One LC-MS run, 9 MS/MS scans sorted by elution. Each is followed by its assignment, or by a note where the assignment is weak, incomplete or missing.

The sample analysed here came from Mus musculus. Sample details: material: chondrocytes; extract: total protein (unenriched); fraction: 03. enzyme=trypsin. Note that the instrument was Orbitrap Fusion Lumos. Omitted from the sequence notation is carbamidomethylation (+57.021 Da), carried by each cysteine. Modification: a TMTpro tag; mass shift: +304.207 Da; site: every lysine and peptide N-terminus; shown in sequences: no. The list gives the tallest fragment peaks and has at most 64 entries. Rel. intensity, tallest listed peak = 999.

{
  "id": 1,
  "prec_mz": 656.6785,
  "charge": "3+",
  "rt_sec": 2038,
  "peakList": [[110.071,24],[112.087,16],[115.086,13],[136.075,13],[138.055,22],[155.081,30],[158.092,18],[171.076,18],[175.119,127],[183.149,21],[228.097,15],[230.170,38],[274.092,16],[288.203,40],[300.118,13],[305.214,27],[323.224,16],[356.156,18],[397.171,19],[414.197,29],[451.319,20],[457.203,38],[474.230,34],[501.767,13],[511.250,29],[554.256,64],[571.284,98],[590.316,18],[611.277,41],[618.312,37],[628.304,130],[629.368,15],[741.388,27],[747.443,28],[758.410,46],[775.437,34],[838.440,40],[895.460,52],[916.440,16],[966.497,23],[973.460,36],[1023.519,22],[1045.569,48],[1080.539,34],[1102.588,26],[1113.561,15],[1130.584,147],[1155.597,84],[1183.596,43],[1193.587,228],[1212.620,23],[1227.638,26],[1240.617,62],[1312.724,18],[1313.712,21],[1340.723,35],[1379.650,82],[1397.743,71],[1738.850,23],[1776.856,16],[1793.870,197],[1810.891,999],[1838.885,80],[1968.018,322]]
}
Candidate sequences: {"GARGEP[Oxidation]GGAGPIGPP[Oxidation]GER": "75%", "another sequence or form": "25%"}
Assigned peaks:
immonium R-NH3	112.087
y1-NH3	158.092
y1	175.119
int(P[Oxidation]GG)	228.097
int(GEP[Oxidation])	300.118
whole tag	305.214
int(P[Oxidation]GGAG)	356.156
int(PP[Oxidation]GE)	397.171
y4-NH3	457.203
y4	474.230
b8++	501.767
y5-NH3	554.256
y5	571.284
y6-NH3	611.277
y6	628.304
b4-NH3	629.368
y7	741.388
a5	747.443
b5-NH3	758.410
b5	775.437
y8	838.440
y9	895.460
y10	966.497
y11	1023.519
y12	1080.539
a10	1102.588
b10-NH3	1113.561
b10	1130.584
y13	1193.587
b11	1227.638
a12	1312.724
b12	1340.723
y15	1379.650
b13	1397.743
parent	1968.018

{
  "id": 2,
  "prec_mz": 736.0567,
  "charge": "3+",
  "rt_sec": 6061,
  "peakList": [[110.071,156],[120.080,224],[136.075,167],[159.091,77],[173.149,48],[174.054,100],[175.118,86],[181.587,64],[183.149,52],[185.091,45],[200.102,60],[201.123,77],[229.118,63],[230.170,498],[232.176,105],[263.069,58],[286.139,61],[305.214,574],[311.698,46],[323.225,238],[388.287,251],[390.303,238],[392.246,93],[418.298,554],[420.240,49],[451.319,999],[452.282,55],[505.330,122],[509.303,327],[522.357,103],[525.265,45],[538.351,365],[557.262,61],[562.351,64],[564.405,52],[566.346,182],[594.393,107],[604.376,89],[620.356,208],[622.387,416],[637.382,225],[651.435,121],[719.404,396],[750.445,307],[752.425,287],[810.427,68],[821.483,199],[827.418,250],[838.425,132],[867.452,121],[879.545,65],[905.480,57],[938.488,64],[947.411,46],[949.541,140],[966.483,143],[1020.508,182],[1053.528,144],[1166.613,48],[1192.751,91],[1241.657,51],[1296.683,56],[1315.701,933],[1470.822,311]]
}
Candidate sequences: {"SLDW[Dioxidation]QM[Oxidation]DVDLLSK": "90%"}
Mods: dioxidation on W4 and oxidation on M6
Explained intensity: 26%
Bond coverage: 9 of 12
Assigned peaks:
immonium W	159.091
whole tag	305.214
b1	392.246
y1	451.319
b2	505.330
y2	538.351
b3	620.356
y3	651.435
a4	810.427
b4	838.425
y5	879.545
a5	938.488
b5	966.483

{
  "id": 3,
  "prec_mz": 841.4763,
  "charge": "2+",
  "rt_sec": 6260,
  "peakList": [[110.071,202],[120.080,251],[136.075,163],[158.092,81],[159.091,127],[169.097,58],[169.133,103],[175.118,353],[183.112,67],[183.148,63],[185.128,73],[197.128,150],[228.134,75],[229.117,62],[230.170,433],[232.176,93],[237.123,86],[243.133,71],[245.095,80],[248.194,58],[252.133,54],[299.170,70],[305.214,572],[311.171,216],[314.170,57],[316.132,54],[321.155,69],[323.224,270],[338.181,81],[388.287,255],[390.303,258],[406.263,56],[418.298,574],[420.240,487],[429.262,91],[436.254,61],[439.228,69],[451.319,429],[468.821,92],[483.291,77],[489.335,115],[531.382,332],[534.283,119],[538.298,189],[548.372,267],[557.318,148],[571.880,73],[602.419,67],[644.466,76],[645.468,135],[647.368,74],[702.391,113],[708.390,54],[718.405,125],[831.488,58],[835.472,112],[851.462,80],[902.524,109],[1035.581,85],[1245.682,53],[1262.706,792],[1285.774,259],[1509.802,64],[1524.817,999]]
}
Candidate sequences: {"N[Deamidated]NIALALEVTYR": "99%"}
Mods: deamidation on N1
Explained intensity: 33%
Bond coverage: 10 of 11
Assigned peaks:
immonium Y	136.075
y1-NH3	158.092
y1	175.118
int(NIA)	299.170
whole tag	305.214
int(ALE)	314.170
y2-NH3	321.155
y2	338.181
b1	420.240
y3	439.228
b2	534.283
y4	538.298
b3	647.368
b4	718.405
b5	831.488
y7	851.462
b6	902.524
y9	1035.581
y11-NH3	1245.682
y11	1262.706

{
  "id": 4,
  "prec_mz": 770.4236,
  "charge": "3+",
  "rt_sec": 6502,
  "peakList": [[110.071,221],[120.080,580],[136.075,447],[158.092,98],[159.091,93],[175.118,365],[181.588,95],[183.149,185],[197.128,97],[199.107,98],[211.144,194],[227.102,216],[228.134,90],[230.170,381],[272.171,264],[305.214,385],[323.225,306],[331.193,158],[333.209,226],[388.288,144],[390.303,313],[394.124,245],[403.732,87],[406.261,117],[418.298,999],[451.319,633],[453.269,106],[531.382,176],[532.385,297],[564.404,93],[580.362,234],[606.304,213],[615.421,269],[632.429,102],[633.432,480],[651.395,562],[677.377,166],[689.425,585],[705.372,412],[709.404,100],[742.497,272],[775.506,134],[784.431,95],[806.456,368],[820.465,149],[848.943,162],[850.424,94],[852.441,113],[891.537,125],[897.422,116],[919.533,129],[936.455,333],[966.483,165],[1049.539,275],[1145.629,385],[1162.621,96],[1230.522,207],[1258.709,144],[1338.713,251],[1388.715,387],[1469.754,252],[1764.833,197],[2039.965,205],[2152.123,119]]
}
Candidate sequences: {"RIDMVPELLSSNLCSLR as its M+2 isotope": "90%"}
Mods: only the fixed ones
Explained intensity: 23%
Bond coverage: 7 of 16
Assigned peaks:
y1-NH3	158.092
y1	175.118
whole tag	305.214
int(PELL)	453.269
b3	689.425
b4	820.465
a5	891.537
b5	919.533
y8	936.455
y9	1049.539
b7	1145.629
y10	1162.621
b8	1258.709
y12	1388.715

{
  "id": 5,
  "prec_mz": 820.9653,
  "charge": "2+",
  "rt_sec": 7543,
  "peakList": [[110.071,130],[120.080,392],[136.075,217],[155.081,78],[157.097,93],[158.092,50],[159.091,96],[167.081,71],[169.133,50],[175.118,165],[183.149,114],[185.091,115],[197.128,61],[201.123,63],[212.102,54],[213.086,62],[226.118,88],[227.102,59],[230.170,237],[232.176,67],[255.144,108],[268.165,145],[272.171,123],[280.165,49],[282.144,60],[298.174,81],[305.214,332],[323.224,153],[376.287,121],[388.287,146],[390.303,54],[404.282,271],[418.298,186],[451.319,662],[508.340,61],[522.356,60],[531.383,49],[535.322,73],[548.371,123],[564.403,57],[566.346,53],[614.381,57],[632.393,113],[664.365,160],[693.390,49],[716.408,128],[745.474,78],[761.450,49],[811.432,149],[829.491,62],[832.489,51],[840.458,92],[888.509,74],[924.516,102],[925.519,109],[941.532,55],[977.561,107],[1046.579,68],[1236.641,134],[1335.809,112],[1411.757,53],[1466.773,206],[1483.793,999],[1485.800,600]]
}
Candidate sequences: {"VMEFLPSLFPR as its M+1 isotope": "99%"}
Mods: only the fixed ones
Explained intensity: 30%
Bond coverage: 7 of 10
Assigned peaks:
immonium F	120.080
y1-NH3	158.092
y1	175.118
y2-NH3	255.144
y2	272.171
int(LPS-H2O)	280.165
int(LPS)	298.174
whole tag	305.214
a1	376.287
b1	404.282
b2	535.322
b3	664.365
y6	716.408
b4	811.432
y7	829.491
b5	924.516
b5 isotope	925.519
y10	1236.641

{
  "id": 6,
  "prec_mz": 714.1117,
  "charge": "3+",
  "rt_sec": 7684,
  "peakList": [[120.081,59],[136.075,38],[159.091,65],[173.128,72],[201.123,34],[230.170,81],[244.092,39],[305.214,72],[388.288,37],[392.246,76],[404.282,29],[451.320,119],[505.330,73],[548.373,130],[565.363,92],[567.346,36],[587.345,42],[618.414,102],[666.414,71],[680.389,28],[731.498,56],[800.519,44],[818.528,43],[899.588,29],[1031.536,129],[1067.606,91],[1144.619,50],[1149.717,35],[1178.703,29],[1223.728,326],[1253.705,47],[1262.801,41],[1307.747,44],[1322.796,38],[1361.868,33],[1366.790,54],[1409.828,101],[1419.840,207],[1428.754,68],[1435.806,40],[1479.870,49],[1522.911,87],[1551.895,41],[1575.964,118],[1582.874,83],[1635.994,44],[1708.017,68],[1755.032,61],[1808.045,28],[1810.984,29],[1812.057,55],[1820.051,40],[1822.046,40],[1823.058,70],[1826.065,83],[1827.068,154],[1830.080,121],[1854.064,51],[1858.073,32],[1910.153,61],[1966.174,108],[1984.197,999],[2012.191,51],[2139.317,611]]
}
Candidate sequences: no peptide assigned

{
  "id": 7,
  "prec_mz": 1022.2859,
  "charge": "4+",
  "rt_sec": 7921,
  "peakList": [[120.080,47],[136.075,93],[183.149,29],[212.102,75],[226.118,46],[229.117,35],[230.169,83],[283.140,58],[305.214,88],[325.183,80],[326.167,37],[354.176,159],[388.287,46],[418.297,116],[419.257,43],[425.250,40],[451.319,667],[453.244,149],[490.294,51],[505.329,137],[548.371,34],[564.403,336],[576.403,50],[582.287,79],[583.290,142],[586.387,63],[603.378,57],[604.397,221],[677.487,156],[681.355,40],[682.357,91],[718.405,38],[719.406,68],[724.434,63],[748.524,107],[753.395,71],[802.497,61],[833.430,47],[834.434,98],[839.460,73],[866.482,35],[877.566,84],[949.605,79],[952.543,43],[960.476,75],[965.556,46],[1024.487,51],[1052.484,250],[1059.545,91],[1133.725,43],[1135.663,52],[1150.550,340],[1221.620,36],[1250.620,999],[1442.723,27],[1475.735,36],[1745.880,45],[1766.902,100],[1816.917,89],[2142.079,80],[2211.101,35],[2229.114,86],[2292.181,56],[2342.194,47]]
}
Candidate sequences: {"LSVPTYGLQCTQAAPLDSIPNLAAYYIDCIK + a sodium ion in place of a proton (+21.982 Da) (site open)": "90%"}
Assigned peaks:
immonium Y	136.075
whole tag	305.214
b1	418.297
y1	451.319
b2	505.329
y2	564.403
a3	576.403
b3-H2O	586.387
b3	604.397
y3	724.434
b5	802.497
y4	839.460
y5	952.543
b6	965.556
b8	1135.663
b17	2142.079
b18-H2O	2211.101
b18	2229.114
y17	2292.181
b19	2342.194

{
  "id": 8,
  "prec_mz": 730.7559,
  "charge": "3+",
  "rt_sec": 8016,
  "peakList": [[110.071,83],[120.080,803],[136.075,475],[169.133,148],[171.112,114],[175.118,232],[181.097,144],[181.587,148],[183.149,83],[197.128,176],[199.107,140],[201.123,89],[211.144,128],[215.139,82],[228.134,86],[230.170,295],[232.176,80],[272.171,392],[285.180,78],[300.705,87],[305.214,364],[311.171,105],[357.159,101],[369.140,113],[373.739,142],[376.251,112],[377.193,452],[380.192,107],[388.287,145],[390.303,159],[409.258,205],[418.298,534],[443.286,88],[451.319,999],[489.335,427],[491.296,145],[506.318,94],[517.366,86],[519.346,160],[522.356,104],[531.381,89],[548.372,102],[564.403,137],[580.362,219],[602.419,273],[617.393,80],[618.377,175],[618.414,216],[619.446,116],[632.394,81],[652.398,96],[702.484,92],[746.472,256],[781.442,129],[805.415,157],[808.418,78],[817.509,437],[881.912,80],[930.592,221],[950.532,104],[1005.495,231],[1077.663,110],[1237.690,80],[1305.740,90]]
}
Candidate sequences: {"LTVQALFCPVNSIPTLL": "99%"}
Mods: only the fixed ones
Explained intensity: 30%
Bond coverage: 9 of 16
Assigned peaks:
immonium F	120.080
whole tag	305.214
int(PVN)	311.171
int(CPV)	357.159
a1	390.303
b1	418.298
y4	443.286
b2	519.346
b3	618.414
b4	746.472
b5	817.509
b6	930.592
b7	1077.663
b8	1237.690

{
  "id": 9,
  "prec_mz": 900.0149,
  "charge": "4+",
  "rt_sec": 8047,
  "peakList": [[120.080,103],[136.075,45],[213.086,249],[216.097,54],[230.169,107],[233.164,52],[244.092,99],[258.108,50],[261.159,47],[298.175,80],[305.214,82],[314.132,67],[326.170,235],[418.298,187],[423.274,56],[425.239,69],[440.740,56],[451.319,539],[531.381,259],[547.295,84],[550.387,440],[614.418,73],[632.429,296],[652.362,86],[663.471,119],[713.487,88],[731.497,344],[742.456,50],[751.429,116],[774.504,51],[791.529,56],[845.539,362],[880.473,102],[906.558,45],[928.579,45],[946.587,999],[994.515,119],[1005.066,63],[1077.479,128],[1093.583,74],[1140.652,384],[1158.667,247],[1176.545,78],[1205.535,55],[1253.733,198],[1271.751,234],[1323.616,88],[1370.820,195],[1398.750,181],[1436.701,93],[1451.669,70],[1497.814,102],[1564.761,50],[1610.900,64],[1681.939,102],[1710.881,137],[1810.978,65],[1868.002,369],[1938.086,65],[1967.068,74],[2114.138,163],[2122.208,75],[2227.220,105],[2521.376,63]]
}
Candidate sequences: no peptide assigned